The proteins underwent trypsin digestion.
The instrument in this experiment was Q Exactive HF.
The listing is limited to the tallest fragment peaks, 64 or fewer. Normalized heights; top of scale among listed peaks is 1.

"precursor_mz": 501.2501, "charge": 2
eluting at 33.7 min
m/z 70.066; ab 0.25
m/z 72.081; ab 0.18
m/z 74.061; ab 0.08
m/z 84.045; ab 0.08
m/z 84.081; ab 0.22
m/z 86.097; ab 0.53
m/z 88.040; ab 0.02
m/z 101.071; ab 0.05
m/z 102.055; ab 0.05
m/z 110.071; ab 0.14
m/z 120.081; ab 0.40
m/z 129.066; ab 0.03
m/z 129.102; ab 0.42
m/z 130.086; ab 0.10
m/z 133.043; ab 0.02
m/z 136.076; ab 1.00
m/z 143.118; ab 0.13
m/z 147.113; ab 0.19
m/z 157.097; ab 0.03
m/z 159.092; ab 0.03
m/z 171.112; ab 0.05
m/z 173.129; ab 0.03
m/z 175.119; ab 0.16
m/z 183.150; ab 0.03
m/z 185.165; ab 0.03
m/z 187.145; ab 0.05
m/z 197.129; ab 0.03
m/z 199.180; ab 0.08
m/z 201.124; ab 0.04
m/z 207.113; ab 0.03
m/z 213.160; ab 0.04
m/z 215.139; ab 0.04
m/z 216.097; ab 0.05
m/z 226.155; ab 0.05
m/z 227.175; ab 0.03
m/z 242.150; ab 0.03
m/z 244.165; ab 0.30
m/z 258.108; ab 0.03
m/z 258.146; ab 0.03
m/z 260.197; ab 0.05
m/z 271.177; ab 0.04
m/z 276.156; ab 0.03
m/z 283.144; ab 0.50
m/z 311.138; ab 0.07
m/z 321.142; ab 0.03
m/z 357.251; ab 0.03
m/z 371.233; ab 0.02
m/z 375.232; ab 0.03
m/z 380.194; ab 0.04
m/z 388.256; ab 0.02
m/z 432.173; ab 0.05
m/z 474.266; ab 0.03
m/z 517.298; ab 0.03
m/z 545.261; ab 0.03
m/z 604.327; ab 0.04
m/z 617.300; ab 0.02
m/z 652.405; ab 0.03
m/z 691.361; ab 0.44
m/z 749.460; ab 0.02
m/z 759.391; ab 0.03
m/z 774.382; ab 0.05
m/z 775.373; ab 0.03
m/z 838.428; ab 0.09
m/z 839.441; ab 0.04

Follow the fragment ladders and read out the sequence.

Precursor m/z = 501.2501, charge = 2+, neutral mass = 1000.486 Da.

Reading the y ions from the C-terminus, with water plus a proton (19.018) as the start:
y1 147.113: +128.095 = K
y2 260.197: +113.084 = L/I
y3 388.256: +128.059 = Q
y4 517.298: +129.042 = E
y5 604.327: +87.029 = S
y6 691.361: +87.034 = S
y7 838.428: +147.067 = F
From the final y ion to the whole peptide (MH+): 163.06 = Y

The matching sequence is YFSSEQLK, which has a calculated mass of 1000.487 Da. The steps do not tell L from I, so the letters chosen there are not shown by the ladders.

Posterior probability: 0.99
Interpreted peaks:
- 136.076: Imm-Y
- 86.097: Imm-L/I
- 283.144: a2
- 691.361: y6
- 129.102: y1-18
- 120.081: Imm-F
- 84.081: Imm-K-17
- 147.113: y1
- 130.086: y1-17
- 838.428: y7
- 84.045: Imm-E-18
- 311.138: b2
- 260.197: y2
- 102.055: Imm-E
- 101.071: Imm-Q
- 432.173: SSEQ internal
- 604.327: y5
- 258.108: EQ internal
- 517.298: y4
- 242.150: QL internal
- 388.256: y3
- 371.233: y3-17